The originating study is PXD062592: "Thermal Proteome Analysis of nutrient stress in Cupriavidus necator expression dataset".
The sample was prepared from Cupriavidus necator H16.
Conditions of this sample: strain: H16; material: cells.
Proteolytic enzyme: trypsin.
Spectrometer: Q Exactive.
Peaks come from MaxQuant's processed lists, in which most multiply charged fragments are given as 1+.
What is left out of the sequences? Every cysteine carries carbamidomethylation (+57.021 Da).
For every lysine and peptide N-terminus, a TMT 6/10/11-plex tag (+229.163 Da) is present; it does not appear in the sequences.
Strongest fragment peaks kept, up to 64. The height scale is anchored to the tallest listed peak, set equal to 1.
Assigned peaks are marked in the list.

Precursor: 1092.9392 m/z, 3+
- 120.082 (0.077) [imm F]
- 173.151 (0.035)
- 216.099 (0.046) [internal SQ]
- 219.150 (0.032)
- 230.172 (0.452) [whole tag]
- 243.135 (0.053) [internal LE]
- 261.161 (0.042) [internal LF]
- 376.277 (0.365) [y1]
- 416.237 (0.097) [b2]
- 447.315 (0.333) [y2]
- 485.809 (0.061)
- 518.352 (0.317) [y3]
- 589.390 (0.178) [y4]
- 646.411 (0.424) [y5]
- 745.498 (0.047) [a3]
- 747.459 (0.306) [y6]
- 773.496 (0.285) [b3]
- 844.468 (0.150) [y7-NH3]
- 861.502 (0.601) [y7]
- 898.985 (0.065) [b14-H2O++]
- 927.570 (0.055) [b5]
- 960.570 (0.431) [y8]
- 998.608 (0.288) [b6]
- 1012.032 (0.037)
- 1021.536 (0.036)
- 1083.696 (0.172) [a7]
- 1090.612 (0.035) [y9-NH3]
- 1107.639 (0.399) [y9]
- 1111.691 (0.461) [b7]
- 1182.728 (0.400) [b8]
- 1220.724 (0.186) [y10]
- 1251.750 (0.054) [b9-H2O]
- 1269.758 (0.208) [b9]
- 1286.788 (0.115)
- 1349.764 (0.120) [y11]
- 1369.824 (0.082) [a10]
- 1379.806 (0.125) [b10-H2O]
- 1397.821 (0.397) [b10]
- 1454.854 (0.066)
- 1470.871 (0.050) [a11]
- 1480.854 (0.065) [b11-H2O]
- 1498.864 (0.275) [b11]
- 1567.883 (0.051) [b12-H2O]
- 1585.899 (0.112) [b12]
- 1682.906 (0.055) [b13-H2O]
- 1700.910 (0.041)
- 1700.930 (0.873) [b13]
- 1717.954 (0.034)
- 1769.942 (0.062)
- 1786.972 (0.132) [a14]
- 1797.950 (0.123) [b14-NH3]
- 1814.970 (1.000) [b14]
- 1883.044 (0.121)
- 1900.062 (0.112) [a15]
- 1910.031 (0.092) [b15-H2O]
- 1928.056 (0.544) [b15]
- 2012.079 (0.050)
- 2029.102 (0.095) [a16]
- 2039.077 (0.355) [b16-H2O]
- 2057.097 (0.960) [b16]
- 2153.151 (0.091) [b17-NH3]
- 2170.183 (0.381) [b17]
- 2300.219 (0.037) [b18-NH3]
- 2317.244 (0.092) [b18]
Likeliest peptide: GEKPGAIASQTSDNLELFVNTGAAAK
How sure: very high, 99%
Calculated mass: 3275.7970 Da
Mass error: -0.4 ppm
Matched intensity: 95%
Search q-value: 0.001
Source protein: ABC transporter substrate-binding protein (H16_A1399, Q0KBT6)
Measured neutral mass: 3275.796 Da